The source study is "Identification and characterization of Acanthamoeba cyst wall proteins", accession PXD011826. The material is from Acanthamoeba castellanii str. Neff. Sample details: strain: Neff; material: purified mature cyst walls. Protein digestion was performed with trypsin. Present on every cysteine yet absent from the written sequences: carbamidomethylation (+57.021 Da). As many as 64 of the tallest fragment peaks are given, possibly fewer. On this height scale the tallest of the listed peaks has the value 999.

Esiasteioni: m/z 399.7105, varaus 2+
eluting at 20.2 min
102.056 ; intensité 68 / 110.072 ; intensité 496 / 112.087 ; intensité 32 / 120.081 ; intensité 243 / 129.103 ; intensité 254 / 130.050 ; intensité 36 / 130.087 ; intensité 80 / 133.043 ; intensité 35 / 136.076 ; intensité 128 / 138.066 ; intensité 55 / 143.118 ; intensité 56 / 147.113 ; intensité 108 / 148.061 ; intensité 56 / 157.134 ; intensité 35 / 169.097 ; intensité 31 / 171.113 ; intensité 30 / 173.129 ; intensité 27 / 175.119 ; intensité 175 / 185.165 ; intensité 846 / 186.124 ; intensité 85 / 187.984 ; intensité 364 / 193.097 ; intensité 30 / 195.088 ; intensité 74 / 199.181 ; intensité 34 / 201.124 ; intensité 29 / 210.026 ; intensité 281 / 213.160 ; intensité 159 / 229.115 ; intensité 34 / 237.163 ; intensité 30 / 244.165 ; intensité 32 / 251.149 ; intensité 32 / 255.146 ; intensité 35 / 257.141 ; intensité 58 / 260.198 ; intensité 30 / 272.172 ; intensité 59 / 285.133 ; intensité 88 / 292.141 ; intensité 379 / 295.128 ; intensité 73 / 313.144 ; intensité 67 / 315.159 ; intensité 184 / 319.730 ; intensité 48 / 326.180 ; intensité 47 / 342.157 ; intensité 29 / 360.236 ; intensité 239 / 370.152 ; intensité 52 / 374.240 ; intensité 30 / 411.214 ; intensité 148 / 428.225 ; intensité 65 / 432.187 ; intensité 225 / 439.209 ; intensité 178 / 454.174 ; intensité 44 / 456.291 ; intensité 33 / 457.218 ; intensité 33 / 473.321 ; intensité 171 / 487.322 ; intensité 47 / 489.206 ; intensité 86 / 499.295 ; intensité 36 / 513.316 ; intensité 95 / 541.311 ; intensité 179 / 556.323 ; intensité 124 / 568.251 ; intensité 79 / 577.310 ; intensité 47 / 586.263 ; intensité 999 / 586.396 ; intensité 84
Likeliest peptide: LVPGHFE (confidence 98%)
Modifications: none | Formula: C38H55N9O10 | Theoretical neutral mass: 797.4072 Da | Error: -0.9 ppm | Matched intensity: 52% | Backbone bonds with an ion: 5 of 6 | Protein match: Oxidoreductase, aldo/keto reductase, putative (ACA1_050180, L8H3T6) | Species: Acanthamoeba castellanii | Measured neutral mass: 797.406 Da
Marked peaks: 102.056 Imm-E | 110.072 Imm-H | 120.081 Imm-F | 130.050 y1-H2O | 148.061 y1 | 185.165 a2 | 195.088 int. GH | 213.160 b2 | 257.141 int. HF-CO | 285.133 int. HF | 292.141 int. PGH | 295.128 y2 | 326.180 b6++ | 342.157 int. GHF | 432.187 y3 | 439.209 int. PGHF | 489.206 y4 | 568.251 y5-H2O | 586.263 y5